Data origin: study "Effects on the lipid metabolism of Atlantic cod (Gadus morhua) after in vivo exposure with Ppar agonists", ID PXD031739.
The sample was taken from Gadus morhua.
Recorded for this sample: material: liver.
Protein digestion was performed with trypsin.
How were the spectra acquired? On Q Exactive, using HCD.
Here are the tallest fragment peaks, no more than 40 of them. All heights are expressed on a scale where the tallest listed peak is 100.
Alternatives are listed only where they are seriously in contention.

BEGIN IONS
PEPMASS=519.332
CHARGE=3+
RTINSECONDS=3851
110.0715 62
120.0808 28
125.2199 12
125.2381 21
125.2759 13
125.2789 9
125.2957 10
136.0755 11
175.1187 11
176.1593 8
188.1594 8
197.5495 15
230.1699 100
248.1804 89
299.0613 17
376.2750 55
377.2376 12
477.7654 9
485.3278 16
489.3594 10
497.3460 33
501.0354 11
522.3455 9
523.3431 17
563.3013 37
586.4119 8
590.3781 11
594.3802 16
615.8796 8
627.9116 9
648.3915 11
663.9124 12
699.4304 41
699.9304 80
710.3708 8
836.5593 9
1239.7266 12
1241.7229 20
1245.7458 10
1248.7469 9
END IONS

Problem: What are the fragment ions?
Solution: y1 +K[TMT6plex] at 376.2750; y4^2 +FLK[TMT6plex] at 497.3460; y6^2 +AD at 590.3781; b1 +[TMT6plex]-F at 377.2376; b3 +AD at 563.3013; b4 +F at 710.3708; F immonium at 120.0808; intact tag at 230.1699

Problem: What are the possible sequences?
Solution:
1. [TMT6plex]-FADFLK[TMT6plex]K[TMT6plex], 0.95

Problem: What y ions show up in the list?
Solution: y1, y4 and y6.

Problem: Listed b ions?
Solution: b1, b3 and b4.

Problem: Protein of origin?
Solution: Interferon-induced very large GTPase 1-like (LOC115529042, A0A8C5BCW9), residues 1552 to 1558.

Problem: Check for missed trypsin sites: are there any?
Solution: The missed-cleavage count is 1, with no cut after K6.